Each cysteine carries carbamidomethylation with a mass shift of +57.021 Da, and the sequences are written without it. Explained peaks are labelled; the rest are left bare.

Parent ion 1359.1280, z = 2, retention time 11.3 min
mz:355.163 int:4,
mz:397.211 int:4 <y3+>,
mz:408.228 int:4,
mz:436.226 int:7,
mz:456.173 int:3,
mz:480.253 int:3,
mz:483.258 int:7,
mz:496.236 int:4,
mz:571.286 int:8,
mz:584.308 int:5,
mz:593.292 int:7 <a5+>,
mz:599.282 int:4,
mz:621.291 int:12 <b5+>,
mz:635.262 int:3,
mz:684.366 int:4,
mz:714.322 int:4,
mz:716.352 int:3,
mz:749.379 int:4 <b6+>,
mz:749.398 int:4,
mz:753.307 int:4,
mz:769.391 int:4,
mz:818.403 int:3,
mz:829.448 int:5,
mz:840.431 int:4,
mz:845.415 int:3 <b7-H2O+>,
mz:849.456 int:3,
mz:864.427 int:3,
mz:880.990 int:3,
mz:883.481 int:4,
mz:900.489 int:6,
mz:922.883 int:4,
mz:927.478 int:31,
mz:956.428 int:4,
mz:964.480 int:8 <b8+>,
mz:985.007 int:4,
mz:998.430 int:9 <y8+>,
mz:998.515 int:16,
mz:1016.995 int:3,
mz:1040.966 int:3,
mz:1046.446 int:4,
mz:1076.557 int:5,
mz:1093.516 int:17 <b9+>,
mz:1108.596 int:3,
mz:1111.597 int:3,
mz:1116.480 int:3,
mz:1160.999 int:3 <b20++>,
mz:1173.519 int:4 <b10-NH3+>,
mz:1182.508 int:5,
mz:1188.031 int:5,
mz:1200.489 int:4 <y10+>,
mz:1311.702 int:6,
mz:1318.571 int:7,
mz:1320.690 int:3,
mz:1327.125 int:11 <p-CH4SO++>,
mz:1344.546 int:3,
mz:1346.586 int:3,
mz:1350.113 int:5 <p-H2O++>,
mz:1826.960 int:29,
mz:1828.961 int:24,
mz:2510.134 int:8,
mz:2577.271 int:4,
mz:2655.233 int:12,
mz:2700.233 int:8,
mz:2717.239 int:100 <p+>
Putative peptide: TELNYKNTEPVLDSDGSYFM[+15.9949]YSK
Est. probability: 90%
Next best: none
Calculated mass: 2716.2214 Da | Matched intensity: 38% | Bond coverage: 7 of 22 | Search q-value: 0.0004 | Order taken from the database: T1-Y5, N7-T8, P10-D13, S14-D15, G16-M20, Y21-K23

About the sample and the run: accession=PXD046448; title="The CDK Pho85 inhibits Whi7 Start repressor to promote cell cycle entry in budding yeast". The sample material stems from Saccharomyces cerevisiae. Conditions of this sample: genotype: wild type. Digestion of the proteins employed trypsin.